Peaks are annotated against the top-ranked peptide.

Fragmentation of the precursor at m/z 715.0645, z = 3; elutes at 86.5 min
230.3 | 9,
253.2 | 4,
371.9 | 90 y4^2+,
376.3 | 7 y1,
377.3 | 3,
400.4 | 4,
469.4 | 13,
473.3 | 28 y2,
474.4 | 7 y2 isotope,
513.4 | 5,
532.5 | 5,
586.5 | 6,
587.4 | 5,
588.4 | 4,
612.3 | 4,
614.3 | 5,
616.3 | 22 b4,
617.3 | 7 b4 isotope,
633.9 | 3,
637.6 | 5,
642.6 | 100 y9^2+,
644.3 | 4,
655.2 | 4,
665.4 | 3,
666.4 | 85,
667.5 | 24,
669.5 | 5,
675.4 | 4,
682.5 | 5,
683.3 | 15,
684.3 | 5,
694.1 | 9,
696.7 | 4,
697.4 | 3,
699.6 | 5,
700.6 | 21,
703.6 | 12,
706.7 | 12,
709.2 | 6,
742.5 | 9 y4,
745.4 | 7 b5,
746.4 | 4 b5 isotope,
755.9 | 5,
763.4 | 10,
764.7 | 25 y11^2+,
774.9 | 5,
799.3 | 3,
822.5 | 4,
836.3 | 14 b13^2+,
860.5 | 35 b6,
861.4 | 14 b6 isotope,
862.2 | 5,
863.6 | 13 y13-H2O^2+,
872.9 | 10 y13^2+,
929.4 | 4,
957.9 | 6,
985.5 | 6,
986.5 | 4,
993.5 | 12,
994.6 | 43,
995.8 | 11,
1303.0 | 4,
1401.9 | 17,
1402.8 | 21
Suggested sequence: [TMT6plex]-GLTDEDGQQLDLRPK[TMT6plex]
Chance of being right: 0.99
Competing matches: none in contention
Modified residues: a TMT 6/10/11-plex tag on the N-terminus and a TMT 6/10/11-plex tag on K15
Calculated mass: 2142.1686 Da
Protein's organism: Paratrimastix pyriformis
Neutral mass: 2142.172 Da

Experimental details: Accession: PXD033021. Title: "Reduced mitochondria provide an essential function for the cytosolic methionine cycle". Source organism: Paratrimastix pyriformis. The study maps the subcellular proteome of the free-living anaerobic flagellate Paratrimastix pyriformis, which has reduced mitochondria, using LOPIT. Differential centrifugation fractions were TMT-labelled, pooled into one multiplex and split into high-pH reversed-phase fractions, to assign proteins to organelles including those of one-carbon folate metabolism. Sample details: material: cells; tmt channels: differential centrifugation subcellular fractions (LOPIT). Proteins were cut into peptides with trypsin. Instrument used: Orbitrap Fusion. Fragmentation used: CID. Fragment tolerance: 0.5 m/z.